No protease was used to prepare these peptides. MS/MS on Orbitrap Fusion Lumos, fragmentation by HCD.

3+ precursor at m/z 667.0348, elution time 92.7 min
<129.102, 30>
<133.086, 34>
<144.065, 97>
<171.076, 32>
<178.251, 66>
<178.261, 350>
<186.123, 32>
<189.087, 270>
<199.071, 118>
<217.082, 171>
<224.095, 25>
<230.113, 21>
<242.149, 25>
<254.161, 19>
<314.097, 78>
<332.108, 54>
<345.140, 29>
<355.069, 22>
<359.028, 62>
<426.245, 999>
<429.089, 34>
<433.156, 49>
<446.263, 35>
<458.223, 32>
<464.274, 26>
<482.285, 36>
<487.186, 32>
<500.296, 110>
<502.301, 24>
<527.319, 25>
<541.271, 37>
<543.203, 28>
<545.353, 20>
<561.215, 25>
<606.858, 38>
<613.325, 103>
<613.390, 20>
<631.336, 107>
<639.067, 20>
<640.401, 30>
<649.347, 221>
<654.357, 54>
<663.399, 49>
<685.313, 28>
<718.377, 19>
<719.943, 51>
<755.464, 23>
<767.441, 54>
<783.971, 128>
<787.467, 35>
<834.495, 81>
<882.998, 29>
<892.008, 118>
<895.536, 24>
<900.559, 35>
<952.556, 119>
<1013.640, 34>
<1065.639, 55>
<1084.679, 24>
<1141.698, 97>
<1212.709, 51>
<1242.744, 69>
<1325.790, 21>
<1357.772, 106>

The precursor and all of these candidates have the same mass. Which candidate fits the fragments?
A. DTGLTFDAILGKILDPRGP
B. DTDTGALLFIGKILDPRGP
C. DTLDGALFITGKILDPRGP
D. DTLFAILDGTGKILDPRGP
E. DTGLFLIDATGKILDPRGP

Choose B, DTDTGALLFIGKILDPRGP. Per candidate, the matched b and y ions number 9 for A, 20 for B, 8 for C, 9 for D and 8 for E.

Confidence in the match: 99%
Fragment matches: y4 at 426.245; a2 at 189.087; b2 at 217.082; y15++ at 783.971; y9 at 952.556; b2-H2O at 199.071; y17++ at 892.008; y16++ at 834.495; b3-H2O at 314.097; y10 at 1065.639; b3 at 332.108; y7 at 767.441; y6 at 654.357; y13++ at 719.943; y11 at 1212.709; y12++ at 663.399; b4 at 433.156; y11++ at 606.858; y5 at 541.271; int GK at 186.123; int DTGA at 345.140; y17-H2O++ at 882.998; b6-H2O at 543.203; int GAL at 242.149; b6 at 561.215; y8 at 895.536; y14++ at 755.464; y12 at 1325.790; int TGA at 230.113; int PR at 254.161